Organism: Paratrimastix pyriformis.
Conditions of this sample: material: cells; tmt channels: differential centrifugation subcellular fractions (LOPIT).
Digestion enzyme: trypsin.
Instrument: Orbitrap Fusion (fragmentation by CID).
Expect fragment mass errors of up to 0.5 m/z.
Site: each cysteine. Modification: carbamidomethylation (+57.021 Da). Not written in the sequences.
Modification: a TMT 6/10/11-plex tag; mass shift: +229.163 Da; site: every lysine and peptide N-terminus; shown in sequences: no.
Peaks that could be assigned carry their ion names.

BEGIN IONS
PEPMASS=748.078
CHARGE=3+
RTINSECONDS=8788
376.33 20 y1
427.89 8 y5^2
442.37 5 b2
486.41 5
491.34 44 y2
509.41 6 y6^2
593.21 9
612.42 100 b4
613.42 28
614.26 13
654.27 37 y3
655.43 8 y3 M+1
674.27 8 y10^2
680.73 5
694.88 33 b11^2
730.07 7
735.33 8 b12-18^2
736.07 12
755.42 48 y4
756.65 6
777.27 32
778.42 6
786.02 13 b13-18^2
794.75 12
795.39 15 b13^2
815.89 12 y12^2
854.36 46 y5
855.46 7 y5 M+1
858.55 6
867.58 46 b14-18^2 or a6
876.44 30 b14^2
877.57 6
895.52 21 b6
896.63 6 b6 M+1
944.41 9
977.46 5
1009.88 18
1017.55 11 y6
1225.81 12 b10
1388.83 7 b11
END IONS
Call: IVGLPWSN(+0.98)GAYVTYDK (fairly confident, 95%)
Modifications: deamidation on N8
Calculated monoisotopic mass: 2241.2087 Da
Matched intensity: 75%
Source protein: Outer membrane protein (PAPYR_5865, A0ABQ8UGU1)
Position in protein: 1152-1167
Species: Paratrimastix pyriformis
Neutral mass: 2241.212 Da
Residues whose order the peaks leave open: I1-V2, G3-L4, P5-W6, S7-A10